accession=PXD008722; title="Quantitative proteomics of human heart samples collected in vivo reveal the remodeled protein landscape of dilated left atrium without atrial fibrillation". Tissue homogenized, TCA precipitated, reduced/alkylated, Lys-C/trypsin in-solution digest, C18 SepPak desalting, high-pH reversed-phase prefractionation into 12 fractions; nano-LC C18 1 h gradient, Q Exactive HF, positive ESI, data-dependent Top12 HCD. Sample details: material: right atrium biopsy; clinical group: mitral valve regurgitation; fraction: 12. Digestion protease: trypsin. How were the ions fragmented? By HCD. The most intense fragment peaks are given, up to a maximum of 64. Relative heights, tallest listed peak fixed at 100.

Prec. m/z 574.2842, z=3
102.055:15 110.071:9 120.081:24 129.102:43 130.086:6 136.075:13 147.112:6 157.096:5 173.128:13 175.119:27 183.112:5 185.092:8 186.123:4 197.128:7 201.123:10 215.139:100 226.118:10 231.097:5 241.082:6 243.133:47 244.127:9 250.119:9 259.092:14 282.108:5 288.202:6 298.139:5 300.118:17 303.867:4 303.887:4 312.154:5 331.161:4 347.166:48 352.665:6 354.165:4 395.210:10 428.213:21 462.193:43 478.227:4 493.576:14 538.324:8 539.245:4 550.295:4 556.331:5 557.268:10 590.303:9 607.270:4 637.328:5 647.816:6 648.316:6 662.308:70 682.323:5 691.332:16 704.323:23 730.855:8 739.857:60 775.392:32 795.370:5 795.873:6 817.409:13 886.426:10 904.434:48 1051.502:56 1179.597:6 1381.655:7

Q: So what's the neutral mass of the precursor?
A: The expression (m/z − 1.00728) × 3 evaluates to 1719.831 Da.

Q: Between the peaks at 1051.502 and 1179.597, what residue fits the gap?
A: Measured gap 128.095 versus residue mass 128.095: a match to lysine (K).

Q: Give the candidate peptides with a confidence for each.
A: LEPSDKFEISIDGDR
Conf.: 0.99

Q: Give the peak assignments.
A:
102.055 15 E immonium
110.071 9 unassigned
120.081 24 F immonium
129.102 43 unassigned
130.086 6 unassigned
136.075 13 unassigned
147.112 6 unassigned
157.096 5 internal PS-CO
173.128 13 internal IS-CO
175.119 27 y1
183.112 5 internal IS-H2O
185.092 8 internal PS
186.123 4 unassigned
197.128 7 unassigned
201.123 10 internal IS
215.139 100 a2
226.118 10 unassigned
231.097 5 unassigned
241.082 6 unassigned
243.133 47 b2
244.127 9 internal DK
250.119 9 unassigned
259.092 14 unassigned
282.108 5 internal PSD-H2O
288.202 6 unassigned
298.139 5 unassigned
300.118 17 internal PSD
303.867 4 unassigned
303.887 4 unassigned
312.154 5 unassigned
331.161 4 internal SDK
347.166 48 y3
352.665 6 unassigned
354.165 4 unassigned
395.210 10 unassigned
428.213 21 internal PSDK
462.193 43 y4
478.227 4 internal SDKF
493.576 14 y13³⁺
538.324 8 unassigned
539.245 4 unassigned
550.295 4 unassigned
556.331 5 unassigned
557.268 10 y5-H2O
590.303 9 y10²⁺
607.270 4 unassigned
637.328 5 unassigned
647.816 6 y11²⁺
648.316 6 y11²⁺ 13C
662.308 70 y6
682.323 5 y12-H2O²⁺
691.332 16 y12²⁺
704.323 23 internal PSDKFE
730.855 8 y13-H2O²⁺
739.857 60 y13²⁺
775.392 32 y7
795.370 5 y14-H2O²⁺
795.873 6 y14-NH3²⁺
817.409 13 b7
886.426 10 y8-H2O
904.434 48 y8
1051.502 56 y9
1179.597 6 y10
1381.655 7 y12